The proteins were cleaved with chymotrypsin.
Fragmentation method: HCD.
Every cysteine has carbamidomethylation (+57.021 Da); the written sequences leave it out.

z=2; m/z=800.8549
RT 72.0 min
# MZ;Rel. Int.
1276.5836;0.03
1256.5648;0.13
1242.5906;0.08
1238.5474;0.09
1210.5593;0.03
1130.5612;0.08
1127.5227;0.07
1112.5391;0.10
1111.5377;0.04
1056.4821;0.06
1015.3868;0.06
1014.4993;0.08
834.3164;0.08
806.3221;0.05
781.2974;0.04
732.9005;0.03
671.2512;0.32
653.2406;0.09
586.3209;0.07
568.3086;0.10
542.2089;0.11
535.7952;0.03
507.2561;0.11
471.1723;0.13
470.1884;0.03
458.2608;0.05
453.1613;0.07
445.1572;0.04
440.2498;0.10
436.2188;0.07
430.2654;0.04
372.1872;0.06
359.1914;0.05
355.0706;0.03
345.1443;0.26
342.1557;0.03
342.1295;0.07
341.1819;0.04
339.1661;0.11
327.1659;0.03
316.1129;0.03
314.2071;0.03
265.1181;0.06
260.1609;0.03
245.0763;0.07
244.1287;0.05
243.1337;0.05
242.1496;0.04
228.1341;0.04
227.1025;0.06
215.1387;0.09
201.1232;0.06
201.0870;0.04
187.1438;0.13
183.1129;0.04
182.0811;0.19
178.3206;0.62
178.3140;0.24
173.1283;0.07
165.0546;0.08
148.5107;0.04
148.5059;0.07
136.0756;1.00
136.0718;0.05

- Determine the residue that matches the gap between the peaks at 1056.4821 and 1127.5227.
  The gap equals 71.0406 and corresponds to alanine (A), which has a residue mass of 71.0371.

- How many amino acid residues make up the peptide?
  Peptide length = 14 residues.

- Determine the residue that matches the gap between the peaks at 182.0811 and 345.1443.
  The interval measures 163.0632 and matches tyrosine (Y), residue mass 163.0633.

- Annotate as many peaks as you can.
  imm. Y at 136.0756; int PEDEAE at 671.2512; y2 at 345.1443; y1 at 182.0811; int PEDE at 471.1723; b12 at 1256.5648; a2 at 187.1438; int PEDEA at 542.2089; b6-H2O at 568.3086; b5-H2O at 440.2498; b2 at 215.1387; b12-H2O at 1238.5474; b6 at 586.3209; int PED at 342.1295; b11 at 1127.5227; b10 at 1056.4821; y8 at 1015.3868; int SGVQ at 372.1872; b5 at 458.2608; int SGV at 244.1287; b4 at 359.1914; int EDEA at 445.1572; a5 at 430.2654; b4-H2O at 341.1819; int DEA at 316.1129; int QPED at 470.1884

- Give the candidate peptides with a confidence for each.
  TLSGVQPEDEAEYY
Match confidence: almost certain, 99%

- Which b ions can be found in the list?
  b2, b4, b5, b6, b10, b11 and b12.

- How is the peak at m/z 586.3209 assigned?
  At m/z 586.3209 the ion is b6, which denotes the first 6 residues (TLSGVQ), charge 1+.

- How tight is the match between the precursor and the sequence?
  The deviation from the calculated m/z of 800.8543 is +0.7 ppm.

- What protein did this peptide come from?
  Immunoglobulin lambda variable 7-43 (IGLV7-43, P04211), residues 95 to 108.